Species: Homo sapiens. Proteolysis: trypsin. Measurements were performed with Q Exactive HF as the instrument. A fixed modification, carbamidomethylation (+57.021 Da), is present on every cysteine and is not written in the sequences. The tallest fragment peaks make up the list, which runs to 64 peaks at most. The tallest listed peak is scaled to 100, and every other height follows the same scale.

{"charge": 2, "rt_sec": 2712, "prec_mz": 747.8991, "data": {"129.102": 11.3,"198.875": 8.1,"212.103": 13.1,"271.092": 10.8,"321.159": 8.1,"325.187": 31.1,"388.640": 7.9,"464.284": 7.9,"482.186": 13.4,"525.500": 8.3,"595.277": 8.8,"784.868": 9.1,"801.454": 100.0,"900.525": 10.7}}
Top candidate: [Delta:H(2)C(2)]-EDPNLVPSISNKR
Probability correct: 0.40
Competing matches: another sequence or form, probability 0.60
Fragment ions: 801.45 -> y7; 900.53 -> y8; 271.09 -> b2; 482.19 -> b4; 595.28 -> b5; 212.10 -> int PN; 325.19 -> int PNL